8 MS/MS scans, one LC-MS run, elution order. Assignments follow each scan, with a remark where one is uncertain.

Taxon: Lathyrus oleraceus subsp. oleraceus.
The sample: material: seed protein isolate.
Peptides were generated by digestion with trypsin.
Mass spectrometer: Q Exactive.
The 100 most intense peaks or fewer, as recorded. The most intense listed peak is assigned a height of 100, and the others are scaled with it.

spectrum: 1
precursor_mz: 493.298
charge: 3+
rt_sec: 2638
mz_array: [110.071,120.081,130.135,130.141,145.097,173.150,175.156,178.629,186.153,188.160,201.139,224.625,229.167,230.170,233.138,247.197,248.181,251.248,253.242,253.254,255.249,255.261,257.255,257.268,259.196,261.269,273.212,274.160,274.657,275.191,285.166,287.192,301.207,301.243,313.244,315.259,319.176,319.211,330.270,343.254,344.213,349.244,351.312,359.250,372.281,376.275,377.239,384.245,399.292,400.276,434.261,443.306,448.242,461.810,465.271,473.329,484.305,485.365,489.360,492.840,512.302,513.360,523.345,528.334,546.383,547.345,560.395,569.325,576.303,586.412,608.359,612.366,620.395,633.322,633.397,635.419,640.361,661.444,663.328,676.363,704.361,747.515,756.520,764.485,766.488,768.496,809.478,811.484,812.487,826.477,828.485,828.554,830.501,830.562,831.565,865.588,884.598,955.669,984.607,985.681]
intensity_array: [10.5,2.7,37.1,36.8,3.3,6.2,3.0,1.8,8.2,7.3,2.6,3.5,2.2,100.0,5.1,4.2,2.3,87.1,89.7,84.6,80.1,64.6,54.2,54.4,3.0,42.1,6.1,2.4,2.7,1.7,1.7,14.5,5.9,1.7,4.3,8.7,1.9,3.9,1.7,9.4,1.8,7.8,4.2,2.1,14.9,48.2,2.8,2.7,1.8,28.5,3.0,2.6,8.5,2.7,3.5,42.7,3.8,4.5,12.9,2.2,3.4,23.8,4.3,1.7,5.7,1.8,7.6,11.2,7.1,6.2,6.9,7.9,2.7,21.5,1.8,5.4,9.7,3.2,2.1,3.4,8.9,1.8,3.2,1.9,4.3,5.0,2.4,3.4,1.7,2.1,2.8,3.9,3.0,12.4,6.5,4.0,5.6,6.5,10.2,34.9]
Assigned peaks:
376.275 y1 +K[TMT6plex]
489.360 y2 +I
560.395 y3 +A
661.444 y4 +T
301.207 b1 +[TMT6plex]-A
448.242 b2 +M[Oxidation]
576.303 b3 +Q
633.322 b4 +G
704.361 b5 +A
359.250 y1-NH3
756.520 y5-H2O
384.245 b2-CH4SO
512.302 b3-CH4SO
569.325 b4-CH4SO
640.361 b5-CH4SO
273.212 a1
676.363 a5
230.170 whole tag
130.135 reporter
130.141 reporter
Putative IDs:
#1 [TMT6plex]-AM[Oxidation]QGALTAIK[TMT6plex], good
Chemical formula: C59[13C]8H118N14[15N]2O18S; Share of listed intensity explained: 26%; Bond coverage: 9 of 9; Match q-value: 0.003; Organism: Pisum sativum

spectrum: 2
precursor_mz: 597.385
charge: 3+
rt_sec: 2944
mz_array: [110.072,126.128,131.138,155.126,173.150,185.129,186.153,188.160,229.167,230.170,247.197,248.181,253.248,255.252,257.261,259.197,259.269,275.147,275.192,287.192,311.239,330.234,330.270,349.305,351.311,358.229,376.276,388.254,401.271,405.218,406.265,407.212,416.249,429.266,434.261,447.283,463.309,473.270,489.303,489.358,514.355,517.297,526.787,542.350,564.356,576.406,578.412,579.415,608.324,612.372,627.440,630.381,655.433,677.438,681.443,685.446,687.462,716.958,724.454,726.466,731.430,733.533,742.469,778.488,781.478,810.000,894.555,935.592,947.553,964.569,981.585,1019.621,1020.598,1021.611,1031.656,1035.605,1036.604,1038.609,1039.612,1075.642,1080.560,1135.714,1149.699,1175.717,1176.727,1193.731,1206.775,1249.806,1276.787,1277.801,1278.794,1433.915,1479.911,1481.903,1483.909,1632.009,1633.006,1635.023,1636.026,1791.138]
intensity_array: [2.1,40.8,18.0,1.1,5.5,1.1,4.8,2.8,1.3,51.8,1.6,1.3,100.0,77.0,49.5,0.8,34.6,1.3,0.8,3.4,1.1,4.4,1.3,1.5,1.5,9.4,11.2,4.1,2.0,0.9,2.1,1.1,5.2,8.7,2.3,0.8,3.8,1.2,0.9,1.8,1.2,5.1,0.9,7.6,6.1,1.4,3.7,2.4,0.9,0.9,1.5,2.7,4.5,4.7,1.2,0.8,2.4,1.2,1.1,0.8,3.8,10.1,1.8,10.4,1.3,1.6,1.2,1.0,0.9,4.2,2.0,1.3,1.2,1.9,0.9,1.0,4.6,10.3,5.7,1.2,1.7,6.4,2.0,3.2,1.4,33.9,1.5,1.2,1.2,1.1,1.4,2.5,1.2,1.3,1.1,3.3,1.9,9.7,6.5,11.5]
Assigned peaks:
376.276 y1 +K[TMT6plex]
733.533 y2 +K[TMT6plex]
935.592 y4 +SD
1135.714 y6 +SL
681.443 y8^2+ +LI
716.958 y9^2+ +A
358.229 b1 +[TMT6plex]-Q
429.266 b2 +A
542.350 b3 +L
655.433 b4 +I
742.469 b5 +S
1031.656 y5-NH3
724.454 b5-H2O
330.234 a1
401.271 a2
514.355 a3
627.440 a4
230.170 whole tag
126.128 reporter
131.138 reporter
Putative IDs:
#1 [TMT6plex]-QALISLSDK[TMT6plex]K[TMT6plex], tentative
#2 [TMT6plex]-QALLSLSDK[TMT6plex]K[TMT6plex], speculative
These differ only by I and L, which have the same mass.

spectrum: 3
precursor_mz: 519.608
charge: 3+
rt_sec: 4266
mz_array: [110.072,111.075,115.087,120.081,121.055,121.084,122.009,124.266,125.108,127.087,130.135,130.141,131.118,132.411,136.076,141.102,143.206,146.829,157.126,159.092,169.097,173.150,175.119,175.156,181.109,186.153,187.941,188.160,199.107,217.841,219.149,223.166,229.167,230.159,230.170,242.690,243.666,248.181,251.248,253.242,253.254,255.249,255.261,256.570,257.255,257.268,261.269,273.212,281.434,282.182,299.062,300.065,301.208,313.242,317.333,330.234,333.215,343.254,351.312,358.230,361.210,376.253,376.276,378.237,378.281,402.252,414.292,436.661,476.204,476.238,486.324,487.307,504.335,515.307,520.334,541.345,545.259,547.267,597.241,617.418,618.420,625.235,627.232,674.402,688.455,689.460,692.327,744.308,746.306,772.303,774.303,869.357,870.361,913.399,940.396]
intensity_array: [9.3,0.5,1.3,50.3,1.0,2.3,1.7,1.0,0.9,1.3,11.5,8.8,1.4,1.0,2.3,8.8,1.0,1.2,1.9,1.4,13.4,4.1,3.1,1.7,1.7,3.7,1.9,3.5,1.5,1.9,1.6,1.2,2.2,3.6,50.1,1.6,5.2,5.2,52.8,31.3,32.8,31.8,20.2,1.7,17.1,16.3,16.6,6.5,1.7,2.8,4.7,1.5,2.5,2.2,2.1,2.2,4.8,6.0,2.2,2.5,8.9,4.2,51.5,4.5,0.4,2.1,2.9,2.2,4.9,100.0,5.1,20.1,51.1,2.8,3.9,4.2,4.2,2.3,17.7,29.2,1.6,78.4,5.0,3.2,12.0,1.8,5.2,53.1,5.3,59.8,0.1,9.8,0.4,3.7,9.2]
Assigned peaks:
376.276 y1 +K[+229.1629]
504.335 y2 +Q
617.418 y3 +L
688.455 y4 +A
361.210 b1 +[+229.1629]-M
476.238 b2 +D
625.235 b3 +C[+45.9877]
772.303 b4 +F
869.357 b5 +P
940.396 b6 +A
486.324 y2-H2O
487.307 y2-NH3
333.215 a1
597.241 a3
744.308 a4
141.102 internal PA-CO
169.097 internal PA
282.182 internal PAL
120.081 F immonium
230.170 whole tag
130.135 reporter
130.141 reporter
121.084 F immonium isotope
618.420 y3 isotope
689.460 y4 isotope
870.361 b5 isotope
Putative IDs:
#1 [+229.1629]-MDC[+45.9877]FPALQK[+229.1629], good
Organism: Pisum sativum

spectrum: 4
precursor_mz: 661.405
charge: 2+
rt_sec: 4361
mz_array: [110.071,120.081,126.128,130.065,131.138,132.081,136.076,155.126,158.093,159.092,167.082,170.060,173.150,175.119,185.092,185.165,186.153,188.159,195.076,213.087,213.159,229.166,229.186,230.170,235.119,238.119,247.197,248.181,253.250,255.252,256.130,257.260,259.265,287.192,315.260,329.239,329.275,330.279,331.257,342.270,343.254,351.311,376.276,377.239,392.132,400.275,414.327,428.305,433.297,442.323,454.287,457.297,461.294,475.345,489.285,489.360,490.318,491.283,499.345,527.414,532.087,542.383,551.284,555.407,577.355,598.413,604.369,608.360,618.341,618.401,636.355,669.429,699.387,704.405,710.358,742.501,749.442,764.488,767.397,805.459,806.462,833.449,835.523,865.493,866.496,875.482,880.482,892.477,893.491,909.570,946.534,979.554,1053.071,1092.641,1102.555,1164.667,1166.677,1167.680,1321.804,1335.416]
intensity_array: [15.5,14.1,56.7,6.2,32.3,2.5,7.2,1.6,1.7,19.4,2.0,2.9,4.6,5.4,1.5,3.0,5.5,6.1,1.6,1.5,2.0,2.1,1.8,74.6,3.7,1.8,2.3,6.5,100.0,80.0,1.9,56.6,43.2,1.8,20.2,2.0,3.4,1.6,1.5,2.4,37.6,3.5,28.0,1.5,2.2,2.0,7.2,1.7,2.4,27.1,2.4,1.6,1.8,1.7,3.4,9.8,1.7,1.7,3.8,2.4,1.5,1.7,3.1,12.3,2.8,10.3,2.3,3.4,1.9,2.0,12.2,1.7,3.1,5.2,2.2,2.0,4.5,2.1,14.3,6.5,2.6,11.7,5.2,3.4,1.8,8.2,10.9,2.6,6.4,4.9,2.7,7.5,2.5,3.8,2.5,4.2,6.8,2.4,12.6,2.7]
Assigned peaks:
376.276 y1 +K[+229.1629]
489.360 y2 +I
618.401 y3 +E
767.397 y4 +C[+45.9877]
880.482 y5 +I
979.554 y6 +V
343.254 b1 +[+229.1629]-L
442.323 b2 +V
555.407 b3 +I
704.405 b4 +C[+45.9877]
833.449 b5 +E
946.534 b6 +I
315.260 a1
414.327 a2
527.414 a3
1321.804 prec
392.132 internal IC[+45.9877]E
230.170 whole tag
126.128 reporter
131.138 reporter
Putative IDs:
#1 [+229.1629]-LVIC[+45.9877]EIK[+229.1629], good
Organism: Pisum sativum

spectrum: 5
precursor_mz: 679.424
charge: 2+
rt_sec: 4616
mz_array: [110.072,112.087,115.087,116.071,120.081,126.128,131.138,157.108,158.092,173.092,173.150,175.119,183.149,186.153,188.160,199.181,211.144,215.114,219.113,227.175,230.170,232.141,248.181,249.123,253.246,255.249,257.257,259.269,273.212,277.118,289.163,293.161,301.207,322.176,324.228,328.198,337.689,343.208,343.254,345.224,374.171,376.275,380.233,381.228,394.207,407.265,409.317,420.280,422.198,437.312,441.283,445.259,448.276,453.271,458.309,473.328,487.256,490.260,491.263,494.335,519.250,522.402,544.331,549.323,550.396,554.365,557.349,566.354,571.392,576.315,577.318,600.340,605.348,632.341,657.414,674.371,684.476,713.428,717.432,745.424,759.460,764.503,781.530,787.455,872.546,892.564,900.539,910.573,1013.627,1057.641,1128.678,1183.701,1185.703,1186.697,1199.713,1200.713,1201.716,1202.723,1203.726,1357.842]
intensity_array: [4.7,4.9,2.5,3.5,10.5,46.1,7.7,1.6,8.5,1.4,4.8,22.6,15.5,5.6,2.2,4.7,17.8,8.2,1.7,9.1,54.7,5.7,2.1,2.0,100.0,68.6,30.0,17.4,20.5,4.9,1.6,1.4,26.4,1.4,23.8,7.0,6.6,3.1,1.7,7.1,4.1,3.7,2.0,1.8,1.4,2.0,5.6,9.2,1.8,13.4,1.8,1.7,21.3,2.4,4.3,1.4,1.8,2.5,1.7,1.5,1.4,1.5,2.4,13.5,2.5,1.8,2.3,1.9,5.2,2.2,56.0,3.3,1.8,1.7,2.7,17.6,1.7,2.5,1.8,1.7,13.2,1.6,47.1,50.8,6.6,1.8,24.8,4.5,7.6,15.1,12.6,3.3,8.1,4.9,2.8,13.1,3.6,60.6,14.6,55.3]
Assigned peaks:
175.119 y1 +R
232.141 y2 +G
345.224 y3 +L
458.309 y4 +L
571.392 y5 +L
684.476 y6 +I
781.530 y7 +P
910.573 y8 +E
1057.641 y9 +F
301.207 b1 +[TMT6plex]-A
448.276 b2 +F
577.318 b3 +E
674.371 b4 +P
787.455 b5 +I
900.539 b6 +L
1013.627 b7 +L
157.108 y1-H2O
158.092 y1-NH3
215.114 y2-NH3
328.198 y3-NH3
441.283 y4-NH3
554.365 y5-NH3
764.503 y7-NH3
892.564 y8-H2O
273.212 a1
420.280 a2
549.323 a3
759.460 a5
872.546 a6
1357.842 prec
324.228 internal PIL
374.171 internal FEP
437.312 internal PILL
453.271 internal EPIL
487.256 internal FEPI
550.396 internal PILLL
112.087 R-NH3 immonium
120.081 F immonium
230.170 whole tag
126.128 reporter
131.138 reporter
Putative IDs:
#1 [TMT6plex]-AFEPILLLGR, firm
Chemical formula: C62[13C]4H109N14[15N]O15; Share of listed intensity explained: 57%; Bond coverage: 9 of 9; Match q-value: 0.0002; Organism: Pisum sativum

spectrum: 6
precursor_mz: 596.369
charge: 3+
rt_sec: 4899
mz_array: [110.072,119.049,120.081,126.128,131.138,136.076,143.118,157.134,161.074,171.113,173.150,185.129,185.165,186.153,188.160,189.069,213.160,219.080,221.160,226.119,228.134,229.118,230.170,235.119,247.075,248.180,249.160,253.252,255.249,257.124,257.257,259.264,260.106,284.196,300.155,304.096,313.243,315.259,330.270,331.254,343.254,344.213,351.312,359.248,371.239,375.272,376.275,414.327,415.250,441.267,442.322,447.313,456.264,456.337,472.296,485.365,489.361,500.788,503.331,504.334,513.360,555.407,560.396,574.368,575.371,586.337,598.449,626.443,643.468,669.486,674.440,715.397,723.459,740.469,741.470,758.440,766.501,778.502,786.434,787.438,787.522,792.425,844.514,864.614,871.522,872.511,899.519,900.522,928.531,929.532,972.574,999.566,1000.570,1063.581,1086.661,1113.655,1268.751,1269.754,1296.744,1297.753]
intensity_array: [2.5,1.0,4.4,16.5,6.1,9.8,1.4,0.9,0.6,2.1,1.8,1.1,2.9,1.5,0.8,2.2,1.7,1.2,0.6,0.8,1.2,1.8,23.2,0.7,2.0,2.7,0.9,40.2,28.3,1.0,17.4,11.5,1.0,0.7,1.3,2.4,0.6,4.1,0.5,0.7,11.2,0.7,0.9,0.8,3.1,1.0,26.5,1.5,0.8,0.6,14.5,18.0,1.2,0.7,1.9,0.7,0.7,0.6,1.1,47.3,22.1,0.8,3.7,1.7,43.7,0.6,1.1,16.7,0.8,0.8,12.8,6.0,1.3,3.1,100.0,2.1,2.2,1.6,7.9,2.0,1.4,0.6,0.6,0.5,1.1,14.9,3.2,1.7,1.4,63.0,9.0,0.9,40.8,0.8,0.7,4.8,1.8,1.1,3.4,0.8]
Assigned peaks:
376.275 y1 +K[TMT6plex]
447.313 y2 +A
504.334 y3 +G
575.371 y4 +A
674.440 y5 +V
787.522 y6 +L
343.254 b1 +[TMT6plex]-L
442.322 b2 +V
513.360 b3 +A
626.443 b4 +L
741.470 b5 +D
872.511 b6 +M
929.532 b7 +G
1000.570 b8 +A
1113.655 b9 +L
359.248 y1-NH3
723.459 b5-H2O
315.259 a1
414.327 a2
485.365 a3
598.449 a4
844.514 a6
972.574 a8
143.118 internal VA-CO
157.134 internal AL-CO
161.074 internal MG-CO
171.113 internal VA
185.129 internal AL
185.165 internal LV-CO
189.069 internal MG
213.160 internal LV
219.080 internal DM-CO
228.134 internal VAG
229.118 internal LD
247.075 internal DM
260.106 internal MGA
284.196 internal VAL
300.155 internal ALD
304.096 internal DMG
230.170 whole tag
126.128 reporter
131.138 reporter
Putative IDs:
#1 [TMT6plex]-LVALDMGALVAGAK[TMT6plex], firm
Chemical formula: C75[13C]8H145N17[15N]2O21S; Share of listed intensity explained: 73%; Bond coverage: 13 of 13; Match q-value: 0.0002; Organism: Pisum sativum

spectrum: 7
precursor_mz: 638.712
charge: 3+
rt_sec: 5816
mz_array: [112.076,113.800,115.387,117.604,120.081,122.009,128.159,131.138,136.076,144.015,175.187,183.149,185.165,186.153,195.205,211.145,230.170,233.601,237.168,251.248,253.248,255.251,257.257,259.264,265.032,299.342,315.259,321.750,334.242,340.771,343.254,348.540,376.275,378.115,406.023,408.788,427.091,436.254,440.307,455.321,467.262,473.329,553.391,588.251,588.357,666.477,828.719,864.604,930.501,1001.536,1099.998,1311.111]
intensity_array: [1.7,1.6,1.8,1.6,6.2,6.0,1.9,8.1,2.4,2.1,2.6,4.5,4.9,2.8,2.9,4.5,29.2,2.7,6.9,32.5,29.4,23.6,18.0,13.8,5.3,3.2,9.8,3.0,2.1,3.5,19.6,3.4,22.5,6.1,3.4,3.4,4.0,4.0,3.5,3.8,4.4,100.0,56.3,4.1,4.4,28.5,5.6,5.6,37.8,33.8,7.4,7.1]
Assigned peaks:
376.275 y1 +K[+229.1629]
473.329 y2 +P
237.168 y2^2+
588.357 y3 +D
343.254 b1 +[+229.1629]-L
440.307 b2 +P
553.391 b3 +I
666.477 b4 +I
930.501 b6 +C[+45.9877]D
1001.536 b7 +A
455.321 y2-H2O
315.259 a1
183.149 internal PI-CO
211.145 internal PI
265.032 internal C[+45.9877]D
378.115 internal IC[+45.9877]D
588.251 internal PIIC[+45.9877]D
230.170 whole tag
131.138 reporter
Putative IDs:
#1 [+229.1629]-LPIIC[+45.9877]DAILVDPK[+229.1629], good
Organism: Pisum sativum

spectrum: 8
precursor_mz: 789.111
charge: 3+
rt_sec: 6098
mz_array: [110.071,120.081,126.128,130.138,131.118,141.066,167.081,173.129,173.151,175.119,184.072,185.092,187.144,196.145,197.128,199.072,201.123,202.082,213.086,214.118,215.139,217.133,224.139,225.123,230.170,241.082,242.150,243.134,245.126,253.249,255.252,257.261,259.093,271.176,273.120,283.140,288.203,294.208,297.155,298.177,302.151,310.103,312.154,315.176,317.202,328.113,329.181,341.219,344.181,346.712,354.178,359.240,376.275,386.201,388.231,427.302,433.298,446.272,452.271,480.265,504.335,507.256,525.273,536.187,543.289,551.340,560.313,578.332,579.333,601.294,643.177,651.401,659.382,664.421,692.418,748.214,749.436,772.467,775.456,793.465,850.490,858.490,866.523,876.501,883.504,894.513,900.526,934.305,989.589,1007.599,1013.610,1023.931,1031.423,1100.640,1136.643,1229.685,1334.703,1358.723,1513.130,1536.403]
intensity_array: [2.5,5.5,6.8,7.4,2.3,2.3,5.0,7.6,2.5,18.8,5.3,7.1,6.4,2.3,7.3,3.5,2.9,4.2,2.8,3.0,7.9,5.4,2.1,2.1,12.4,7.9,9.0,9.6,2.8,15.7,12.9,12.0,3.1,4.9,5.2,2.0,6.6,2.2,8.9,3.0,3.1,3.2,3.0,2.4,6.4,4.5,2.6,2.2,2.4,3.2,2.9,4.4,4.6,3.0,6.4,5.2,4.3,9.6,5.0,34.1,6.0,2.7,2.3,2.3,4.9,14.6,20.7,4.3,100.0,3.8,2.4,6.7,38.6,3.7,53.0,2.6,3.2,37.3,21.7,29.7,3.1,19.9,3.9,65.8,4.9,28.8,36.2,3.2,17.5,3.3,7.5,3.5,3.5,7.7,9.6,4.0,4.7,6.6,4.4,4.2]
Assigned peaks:
175.119 y1 +R
288.203 y2 +I
359.240 y3 +A
446.272 y4 +S
560.313 y5 +N
659.382 y6 +V
772.467 y7 +L
900.526 y8 +Q
1013.610 y9 +I
1100.640 y10 +S
1229.685 y11 +E
1358.723 y12 +E
317.202 b1 +[TMT6plex]-S
480.265 b2 +Y
579.333 b3 +V
692.418 b4 +I
793.465 b5 +T
894.513 b6 +T
1007.599 b7 +L
1136.643 b8 +E
271.176 y2-NH3
543.289 y5-NH3
883.504 y8-NH3
775.456 b5-H2O
876.501 b6-H2O
989.589 b7-H2O
1334.703 b10-H2O
452.271 a2
551.340 a3
664.421 a4
866.523 a6
173.129 internal SI-CO
184.072 internal NS-H2O
187.144 internal IT-CO
197.128 internal IT-H2O
201.123 internal SI
202.082 internal NS
214.118 internal VN
215.139 internal IT
225.123 internal LE-H2O
241.082 internal EE-H2O
242.150 internal IQ
243.134 internal LE
259.093 internal EE
273.120 internal NSA
329.181 internal SIQ
341.219 internal QLV
344.181 internal TLE
386.201 internal NSAI
230.170 whole tag
126.128 reporter
130.138 reporter
Putative IDs:
#1 [TMT6plex]-SYVITTLEESIQLVNSAIR, firm
Chemical formula: C102[13C]4H178N25[15N]O34; Share of listed intensity explained: 77%; Bond coverage: 18 of 18; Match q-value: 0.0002; Organism: Pisum sativum